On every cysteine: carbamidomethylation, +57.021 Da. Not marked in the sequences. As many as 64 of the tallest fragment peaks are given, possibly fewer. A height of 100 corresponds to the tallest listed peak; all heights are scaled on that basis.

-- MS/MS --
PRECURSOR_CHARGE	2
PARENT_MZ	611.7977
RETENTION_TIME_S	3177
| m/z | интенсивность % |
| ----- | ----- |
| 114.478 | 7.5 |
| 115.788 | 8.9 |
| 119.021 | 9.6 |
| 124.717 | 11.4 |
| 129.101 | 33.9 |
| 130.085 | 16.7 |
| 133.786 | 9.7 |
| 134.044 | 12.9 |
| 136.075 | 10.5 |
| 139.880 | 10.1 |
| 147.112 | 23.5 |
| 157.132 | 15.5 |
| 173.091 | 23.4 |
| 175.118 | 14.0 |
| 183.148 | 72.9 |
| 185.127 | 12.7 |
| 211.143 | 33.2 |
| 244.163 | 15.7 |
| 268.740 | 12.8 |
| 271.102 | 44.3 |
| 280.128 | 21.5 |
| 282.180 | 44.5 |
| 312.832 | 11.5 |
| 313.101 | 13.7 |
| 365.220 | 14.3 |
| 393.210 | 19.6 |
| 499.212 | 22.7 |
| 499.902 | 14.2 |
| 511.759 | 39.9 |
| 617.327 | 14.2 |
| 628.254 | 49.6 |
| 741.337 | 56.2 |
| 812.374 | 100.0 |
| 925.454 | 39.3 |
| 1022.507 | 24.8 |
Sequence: EAPLAIELDHD
Assignment confidence: low
Could also be: EAPIAIELDHD - low
Measured neutral mass: 1221.581 Da
Labelled peaks for the leading candidate: 812.374: y7, 183.148: PL-CO internal, 741.337: y6, 628.254: y5, 282.180: APL internal, 271.102: y2, 511.759: y9^2+, 925.454: y8, 211.143: PL internal, 1022.507: y9, 173.091: a2, 499.212: y4, 280.128: b3-H2O, 393.210: b4-H2O, 157.132: LA-CO internal, 134.044: y1, 185.127: LA internal

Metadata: Proteolytic enzyme: trypsin. How were the spectra acquired? On Orbitrap Fusion Lumos, using HCD.